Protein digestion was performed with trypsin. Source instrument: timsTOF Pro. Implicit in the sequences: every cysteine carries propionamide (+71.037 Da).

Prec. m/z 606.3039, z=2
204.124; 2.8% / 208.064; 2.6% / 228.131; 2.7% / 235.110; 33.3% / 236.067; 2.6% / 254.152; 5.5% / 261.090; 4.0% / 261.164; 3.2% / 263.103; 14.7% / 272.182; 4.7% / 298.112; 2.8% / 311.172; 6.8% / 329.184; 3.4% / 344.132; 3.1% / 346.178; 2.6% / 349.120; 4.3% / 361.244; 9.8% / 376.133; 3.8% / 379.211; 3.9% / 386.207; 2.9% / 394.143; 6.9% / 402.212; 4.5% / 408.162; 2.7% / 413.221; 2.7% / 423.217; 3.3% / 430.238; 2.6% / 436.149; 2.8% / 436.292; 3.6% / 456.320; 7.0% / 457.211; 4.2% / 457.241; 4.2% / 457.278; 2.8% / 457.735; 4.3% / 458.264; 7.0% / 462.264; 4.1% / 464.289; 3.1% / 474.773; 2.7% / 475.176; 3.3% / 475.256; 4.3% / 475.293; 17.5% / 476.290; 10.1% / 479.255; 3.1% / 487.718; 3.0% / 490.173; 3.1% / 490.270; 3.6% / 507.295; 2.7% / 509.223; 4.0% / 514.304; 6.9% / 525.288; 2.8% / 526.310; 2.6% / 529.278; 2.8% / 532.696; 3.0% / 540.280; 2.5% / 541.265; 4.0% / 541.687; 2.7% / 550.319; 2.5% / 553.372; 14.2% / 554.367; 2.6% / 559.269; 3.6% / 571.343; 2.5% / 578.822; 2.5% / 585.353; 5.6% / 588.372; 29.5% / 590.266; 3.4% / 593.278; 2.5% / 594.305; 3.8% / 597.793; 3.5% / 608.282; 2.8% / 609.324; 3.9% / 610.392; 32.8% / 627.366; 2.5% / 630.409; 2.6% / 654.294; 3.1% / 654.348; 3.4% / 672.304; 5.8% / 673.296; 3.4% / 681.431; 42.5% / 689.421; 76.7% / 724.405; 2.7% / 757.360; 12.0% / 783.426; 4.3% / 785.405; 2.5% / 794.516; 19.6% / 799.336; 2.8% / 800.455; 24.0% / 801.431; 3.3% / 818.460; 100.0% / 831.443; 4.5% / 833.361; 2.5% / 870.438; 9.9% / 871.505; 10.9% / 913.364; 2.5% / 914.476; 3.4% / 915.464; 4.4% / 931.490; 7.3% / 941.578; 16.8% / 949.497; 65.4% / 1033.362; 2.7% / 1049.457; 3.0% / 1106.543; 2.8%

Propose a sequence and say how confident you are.
DFMETLNTLK 0.99

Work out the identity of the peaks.
361.244 -> y3, 475.293 -> y4, 588.372 -> y5, 689.421 -> y6, 818.460 -> y7, 949.497 -> y8, 475.256 -> y8(2+), 263.103 -> b2, 394.143 -> b3, 457.278 -> y4-18, 458.264 -> y4-17, 571.343 -> y5-17, 800.455 -> y7-18, 801.431 -> y7-17, 931.490 -> y8-18, 540.280 -> y9-17(2+), 376.133 -> b3-18, 833.361 -> b7-18, 235.110 -> a2, 597.793 -> p-17(2+), 261.090 -> int(ME), 311.172 -> int(TLN-18), 329.184 -> int(TLN), 408.162 -> int(FME)